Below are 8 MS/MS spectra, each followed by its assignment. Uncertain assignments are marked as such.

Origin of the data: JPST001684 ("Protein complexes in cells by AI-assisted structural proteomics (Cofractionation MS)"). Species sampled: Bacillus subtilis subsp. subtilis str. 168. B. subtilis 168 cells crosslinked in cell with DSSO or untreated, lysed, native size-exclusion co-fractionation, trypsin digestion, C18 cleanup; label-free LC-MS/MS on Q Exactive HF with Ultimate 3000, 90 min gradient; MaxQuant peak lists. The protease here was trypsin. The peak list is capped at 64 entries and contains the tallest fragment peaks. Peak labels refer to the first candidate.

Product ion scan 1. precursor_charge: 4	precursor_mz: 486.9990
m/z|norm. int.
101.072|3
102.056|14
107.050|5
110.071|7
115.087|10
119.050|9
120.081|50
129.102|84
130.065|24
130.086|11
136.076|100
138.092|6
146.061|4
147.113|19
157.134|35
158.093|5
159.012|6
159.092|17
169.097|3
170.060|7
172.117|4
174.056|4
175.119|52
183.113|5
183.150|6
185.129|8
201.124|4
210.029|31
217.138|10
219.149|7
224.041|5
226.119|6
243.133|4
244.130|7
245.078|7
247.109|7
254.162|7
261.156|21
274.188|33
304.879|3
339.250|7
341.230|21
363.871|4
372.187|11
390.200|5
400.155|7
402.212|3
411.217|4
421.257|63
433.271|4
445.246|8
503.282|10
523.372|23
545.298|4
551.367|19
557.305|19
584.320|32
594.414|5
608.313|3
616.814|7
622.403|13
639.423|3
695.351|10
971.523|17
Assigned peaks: 175.119: y1 +R; 274.188: y2 +V; 421.257: y3 +F; 584.320: y4 +Y; 185.129: b2 +AL; 341.230: b3 +R; 551.367: b5 +PI; 622.403: b6 +A; 445.246: b8(2+) +KD(+23.96); 616.814: b11(2+) +EVD; 158.093: y1-NH3; 695.351: y5-H2O; 157.134: a2; 523.372: a5; 245.078: int(DE); 254.162: int(RP); 102.056: Imm-E; 120.081: Imm-F; 136.076: Imm-Y
Candidates, best first:
1. ALRPIAKDEVDEYFVR + an aluminium ion in place of three protons (+23.958 Da) (site open) (confidence 0.90)

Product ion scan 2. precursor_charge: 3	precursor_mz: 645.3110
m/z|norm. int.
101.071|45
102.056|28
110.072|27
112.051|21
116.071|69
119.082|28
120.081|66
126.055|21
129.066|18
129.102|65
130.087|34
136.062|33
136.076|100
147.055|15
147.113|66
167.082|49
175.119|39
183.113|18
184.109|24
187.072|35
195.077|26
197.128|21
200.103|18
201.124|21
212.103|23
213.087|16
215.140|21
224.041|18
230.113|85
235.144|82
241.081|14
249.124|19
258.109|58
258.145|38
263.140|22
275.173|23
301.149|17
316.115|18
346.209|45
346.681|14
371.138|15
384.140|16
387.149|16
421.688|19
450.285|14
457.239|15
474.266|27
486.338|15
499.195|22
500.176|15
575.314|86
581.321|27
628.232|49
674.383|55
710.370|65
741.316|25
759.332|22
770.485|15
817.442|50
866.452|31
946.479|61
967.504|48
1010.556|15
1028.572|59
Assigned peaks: 147.113: y1 +K; 275.173: y2 +Q; 346.209: y3 +A; 474.266: y4 +Q; 575.314: y5 +T; 674.383: y6 +V; 817.442: y7 +E(+14.02); 946.479: y8 +E; 759.332: b7; 129.102: y1-H2O; 130.087: y1-NH3; 258.145: y2-NH3; 457.239: y4-NH3; 371.138: b4-NH3; 499.195: b5-H2O; 500.176: b5-NH3; 741.316: b7-H2O; 101.071: a1; 258.109: int(AGE); 301.149: int(TQA); 316.115: int(GEE); 387.149: int(AGEE); 102.056: Imm-E
Candidates, best first:
1. QMAGEEITQEE(+14.02)VTQAQK (confidence 0.85)

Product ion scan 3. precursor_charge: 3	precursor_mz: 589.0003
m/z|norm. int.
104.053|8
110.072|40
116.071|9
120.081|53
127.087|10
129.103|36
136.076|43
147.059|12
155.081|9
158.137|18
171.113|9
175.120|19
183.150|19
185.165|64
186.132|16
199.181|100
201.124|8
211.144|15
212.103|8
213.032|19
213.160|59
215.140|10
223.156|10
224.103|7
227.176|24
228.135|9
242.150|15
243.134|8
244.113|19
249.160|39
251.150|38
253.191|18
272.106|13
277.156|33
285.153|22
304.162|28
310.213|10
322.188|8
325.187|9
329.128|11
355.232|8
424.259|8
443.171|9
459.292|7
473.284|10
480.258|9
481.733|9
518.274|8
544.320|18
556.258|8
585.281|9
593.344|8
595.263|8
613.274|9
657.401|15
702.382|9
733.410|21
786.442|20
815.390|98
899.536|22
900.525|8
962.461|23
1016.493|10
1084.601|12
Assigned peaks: 459.292: y4; 702.382: y6 +NE; 1016.493: y9 +GNE(+14.02); 213.160: b2 +VL; 424.259: b4 +NP; 129.103: y1-H2O; 201.124: y2-NH3; 185.165: a2
Candidates, best first:
1. VLNPIVIGNE(+14.02)NEIQAK (confidence 0.35)

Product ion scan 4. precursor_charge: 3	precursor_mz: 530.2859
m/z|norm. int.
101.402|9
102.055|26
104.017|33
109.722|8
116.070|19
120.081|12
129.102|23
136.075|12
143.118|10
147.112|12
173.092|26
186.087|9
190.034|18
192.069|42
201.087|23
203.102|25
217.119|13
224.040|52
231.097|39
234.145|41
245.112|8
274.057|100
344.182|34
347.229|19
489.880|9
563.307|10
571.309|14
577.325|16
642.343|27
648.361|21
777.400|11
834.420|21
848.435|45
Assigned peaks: 147.112: y1 +K; 234.145: y2 +S; 347.229: y3 +L; 577.325: y5 +SE(+14.02); 648.361: y6 +A; 777.400: y7 +E; 848.435: y8 +A; 231.097: b2 +TE; 344.182: b3 +L; 571.309: b5 +IN; 642.343: b6 +A; 129.102: y1-H2O; 217.119: y2-NH3; 203.102: a2; 173.092: int(AE-CO); 186.087: int(NA); 201.087: int(AE); 102.055: Imm-E
Candidates, best first:
1. TELINAVAEASE(+14.02)LSK (confidence 0.85)

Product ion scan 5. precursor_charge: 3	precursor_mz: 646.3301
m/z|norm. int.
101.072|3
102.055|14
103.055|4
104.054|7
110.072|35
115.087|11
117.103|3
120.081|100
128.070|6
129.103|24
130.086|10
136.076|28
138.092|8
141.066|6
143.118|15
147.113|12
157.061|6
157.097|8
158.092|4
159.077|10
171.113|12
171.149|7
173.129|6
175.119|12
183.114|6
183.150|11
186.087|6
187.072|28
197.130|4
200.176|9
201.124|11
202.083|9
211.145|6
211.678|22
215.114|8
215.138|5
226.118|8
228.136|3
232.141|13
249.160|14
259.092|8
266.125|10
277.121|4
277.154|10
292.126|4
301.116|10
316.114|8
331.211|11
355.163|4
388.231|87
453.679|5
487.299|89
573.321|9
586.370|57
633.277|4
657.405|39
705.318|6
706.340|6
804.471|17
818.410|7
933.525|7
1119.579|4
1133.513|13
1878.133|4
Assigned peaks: 175.119: y1 +R; 232.141: y2 +G; 331.211: y3 +V; 388.231: y4 +G; 487.299: y5 +V; 586.370: y6 +V; 657.405: y7 +A; 804.471: y8 +F; 933.525: y9 +E; 1119.579: y11 +GE; 277.154: b2 +LY; 705.318: b6; 818.410: b7 +I; 1133.513: b10 +GEE; 158.092: y1-NH3; 215.114: y2-NH3; 249.160: a2; 129.103: int(VG-CO); 143.118: int(IG-CO); 157.097: int(VG); 159.077: int(GE-CO); 171.113: int(IG); 186.087: int(GQ); 187.072: int(GE); 259.092: int(EE); 277.121: int(EF); 301.116: int(QN(+0.98)G); 316.114: int(GEE); 101.072: Imm-Q; 102.055: Imm-E; 120.081: Imm-F; 136.076: Imm-Y
Candidates, best first:
1. LYQN(+0.98)GQIGEEFAVVGVGR (confidence 0.85)
2. LYQNGQ(+0.98)IGEEFAVVGVGR (confidence 0.10)
3. LYQ(+0.98)NGQIGEEFAVVGVGR (confidence 0.05)
Too few site-determining ions to place the modification firmly.

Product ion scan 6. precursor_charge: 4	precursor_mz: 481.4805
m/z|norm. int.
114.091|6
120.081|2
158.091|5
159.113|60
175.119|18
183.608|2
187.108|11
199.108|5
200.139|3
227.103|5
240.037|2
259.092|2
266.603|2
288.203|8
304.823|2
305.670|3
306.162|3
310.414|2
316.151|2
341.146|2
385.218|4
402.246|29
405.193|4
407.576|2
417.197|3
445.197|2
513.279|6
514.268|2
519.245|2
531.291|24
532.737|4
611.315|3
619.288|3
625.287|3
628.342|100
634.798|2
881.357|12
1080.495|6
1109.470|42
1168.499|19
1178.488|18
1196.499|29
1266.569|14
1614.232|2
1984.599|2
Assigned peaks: 175.119: y1 +R; 288.203: y2 +I; 402.246: y3 +N; 531.291: y4 +E; 628.342: y5 +P; 1080.495: y9; 1266.569: y11 +AD; 187.108: b2 +SV; 316.151: b3 +E; 445.197: b4 +E; 1109.470: b10; 1196.499: b11 +S; 158.091: y1-NH3; 385.218: y3-NH3; 513.279: y4-H2O; 514.268: y4-NH3; 611.315: y5-NH3; 305.670: y5-H2O(2+); 306.162: y5-NH3(2+); 1178.488: b11-H2O; 159.113: a2; 417.197: a4; 1168.499: a11; 199.108: int(PE-CO); 227.103: int(PE); 259.092: int(EE); 341.146: int(PEN)
Candidates, best first:
1. SVEELVADLDSVPENIR and a calcium ion in place of two protons (+37.947 Da), position not fixed by the fragments (confidence 0.90)

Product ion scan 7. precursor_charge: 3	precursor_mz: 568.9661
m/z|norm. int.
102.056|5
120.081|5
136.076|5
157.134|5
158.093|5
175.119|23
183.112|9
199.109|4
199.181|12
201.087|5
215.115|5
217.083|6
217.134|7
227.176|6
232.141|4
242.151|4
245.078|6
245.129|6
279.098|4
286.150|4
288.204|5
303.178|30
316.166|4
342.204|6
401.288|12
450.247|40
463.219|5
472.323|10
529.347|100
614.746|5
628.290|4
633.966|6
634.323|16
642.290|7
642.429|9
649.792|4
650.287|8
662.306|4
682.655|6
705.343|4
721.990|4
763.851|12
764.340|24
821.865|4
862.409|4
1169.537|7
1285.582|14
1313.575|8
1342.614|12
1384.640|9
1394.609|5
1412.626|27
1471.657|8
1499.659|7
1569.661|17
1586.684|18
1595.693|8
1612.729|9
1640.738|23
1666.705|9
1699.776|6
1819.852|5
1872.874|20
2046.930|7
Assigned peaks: 175.119: y1 +R; 288.204: y2 +L; 401.288: y3 +L; 472.323: y4 +A; 529.347: y5 +G; 642.429: y6 +I; 227.176: b2 +LL; 342.204: b3 +D; 705.343: b6 +YAE; 158.093: y1-NH3; 199.181: a2; 242.151: int(IGA); 463.219: int(LDYA); 102.056: Imm-E; 136.076: Imm-Y
Candidates, best first:
1. LLDYAEAGDN(+0.98)IGALLR (confidence 0.85)
2. LLDYAEAGDNIGALLR with an M+1 precursor (confidence 0.05)
Deamidation and a 13C precursor both add about 1 Da.

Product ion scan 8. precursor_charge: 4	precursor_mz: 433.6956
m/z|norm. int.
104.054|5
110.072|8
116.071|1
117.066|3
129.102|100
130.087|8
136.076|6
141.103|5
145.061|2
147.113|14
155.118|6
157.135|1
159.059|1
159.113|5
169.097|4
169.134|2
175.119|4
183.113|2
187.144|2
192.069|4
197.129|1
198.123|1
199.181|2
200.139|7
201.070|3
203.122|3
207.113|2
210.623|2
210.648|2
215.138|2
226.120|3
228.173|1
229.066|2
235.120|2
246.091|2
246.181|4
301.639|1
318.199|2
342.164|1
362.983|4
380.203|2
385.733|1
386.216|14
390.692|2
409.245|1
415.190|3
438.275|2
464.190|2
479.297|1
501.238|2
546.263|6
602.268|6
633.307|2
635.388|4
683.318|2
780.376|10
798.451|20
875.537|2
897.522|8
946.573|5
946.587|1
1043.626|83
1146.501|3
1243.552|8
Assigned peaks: 175.119: y1 +R; 546.263: y6; 683.318: y7 +H; 342.164: y7(2+); 780.376: y8 +P; 390.692: y8(2+); 1146.501: y11 +NDH; 415.190: y12(3+) +P; 145.061: b2 +GS; 226.120: b3-H2O; 117.066: a2; 104.054: Imm-M; 110.072: Imm-H
Candidates, best first:
1. GSVMNPNDHPHGGGE(+14.02)GR (confidence 0.35)